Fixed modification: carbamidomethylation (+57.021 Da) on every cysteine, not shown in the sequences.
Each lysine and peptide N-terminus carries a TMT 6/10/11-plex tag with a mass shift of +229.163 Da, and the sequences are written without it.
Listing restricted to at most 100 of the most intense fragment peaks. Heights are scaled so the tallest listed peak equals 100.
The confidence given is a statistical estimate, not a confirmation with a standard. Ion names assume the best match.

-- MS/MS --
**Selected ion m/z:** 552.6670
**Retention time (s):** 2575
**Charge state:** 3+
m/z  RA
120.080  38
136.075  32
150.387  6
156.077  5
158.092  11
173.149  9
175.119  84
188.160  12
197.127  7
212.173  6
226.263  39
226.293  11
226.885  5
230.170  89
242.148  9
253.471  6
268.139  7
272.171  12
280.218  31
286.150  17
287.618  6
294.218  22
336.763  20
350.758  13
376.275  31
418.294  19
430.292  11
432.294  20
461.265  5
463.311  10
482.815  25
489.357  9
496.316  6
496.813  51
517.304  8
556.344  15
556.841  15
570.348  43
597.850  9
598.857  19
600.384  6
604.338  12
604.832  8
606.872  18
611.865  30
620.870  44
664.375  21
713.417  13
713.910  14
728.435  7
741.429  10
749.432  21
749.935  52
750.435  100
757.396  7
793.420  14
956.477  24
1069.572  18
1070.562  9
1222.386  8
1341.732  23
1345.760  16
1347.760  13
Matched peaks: 175.119 y1 +R | 517.304 y4 +TLQ | 664.375 y5 +F | 793.420 y6 +E | 956.477 y7 +Y | 1069.572 y8 +I | 294.218 b1++ +K | 350.758 b2++ +I | 432.294 b3++ +Y | 496.813 b4++ +E | 570.348 b5++ +F | 620.870 b6++ +T | 741.429 b8++ +LQ | 158.092 y1-NH3 | 286.150 y2-NH3 | 611.865 b6-H2O++ | 120.080 imm F | 136.075 imm Y | 230.170 whole tag
Best match: KIYEFTLQR (99%)
Modified residues: only the fixed ones
Bonds covered: 7 of 8
Source protein: Unconventional myosin-Ib (MYO1B, O43795)
Location: 868-876
Taxon: Homo sapiens
Residues whose order the peaks leave open: L7-Q8

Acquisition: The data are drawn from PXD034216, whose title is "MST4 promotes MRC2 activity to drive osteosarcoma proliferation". The sample derives from Homo sapiens. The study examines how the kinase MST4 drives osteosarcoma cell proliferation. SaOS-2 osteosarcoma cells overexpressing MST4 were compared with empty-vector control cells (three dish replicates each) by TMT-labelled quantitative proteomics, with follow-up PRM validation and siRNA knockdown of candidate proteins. Sample conditions: strain: SaOS-2; material: osteosarcoma cells; tmt mix: MST4 overexpression and empty vector control, three replicates each. Digestion protease: trypsin. Spectra from Orbitrap Fusion, fragmentation method HCD.